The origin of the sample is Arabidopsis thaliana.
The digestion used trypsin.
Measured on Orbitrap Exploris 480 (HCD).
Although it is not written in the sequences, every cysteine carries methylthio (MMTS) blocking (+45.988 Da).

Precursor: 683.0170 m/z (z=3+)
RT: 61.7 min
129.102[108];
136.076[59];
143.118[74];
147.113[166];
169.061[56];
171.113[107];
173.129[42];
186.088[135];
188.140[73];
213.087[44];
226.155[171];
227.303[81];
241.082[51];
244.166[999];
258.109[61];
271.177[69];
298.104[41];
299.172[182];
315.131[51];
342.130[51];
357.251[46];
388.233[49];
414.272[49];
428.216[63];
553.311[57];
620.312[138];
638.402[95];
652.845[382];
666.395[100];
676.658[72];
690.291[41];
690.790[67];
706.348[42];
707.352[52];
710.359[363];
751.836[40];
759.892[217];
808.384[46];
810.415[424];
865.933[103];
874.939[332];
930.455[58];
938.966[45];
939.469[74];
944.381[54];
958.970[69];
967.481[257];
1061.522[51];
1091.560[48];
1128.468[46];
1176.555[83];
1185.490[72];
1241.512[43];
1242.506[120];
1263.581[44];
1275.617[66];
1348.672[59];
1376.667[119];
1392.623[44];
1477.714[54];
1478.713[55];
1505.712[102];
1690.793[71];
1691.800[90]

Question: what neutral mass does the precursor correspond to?
In daltons, 2046.029, from (m/z − 1.00728) × 3.

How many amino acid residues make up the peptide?
Residue count: 19.

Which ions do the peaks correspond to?
y2 244.166, y15++ 810.415, y12++ 652.845, y13++ 710.359, y16++ 874.939, y18++ 967.481, y14++ 759.892, b3 299.172, y2-H2O 226.155, y1 147.113, internal-GQ 186.088, y1-H2O 129.102, b2 171.113, y16-H2O++ 865.933, b16 isotope 1691.800, a2 143.118, y17++ isotope 939.469, b16 1690.793, a3 271.177, y18-NH3++ 958.970, b4 428.216, internal-QE 258.109, imm(Y) 136.076, y17-NH3++ 930.455, internal-GQE 315.131, y4 414.272, y10 1091.560, y3 357.251, b15-H2O++ 808.384, y17++ 938.966

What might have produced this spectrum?
LGQETVDGRPAMQSYGLPK
Match confidence: 99%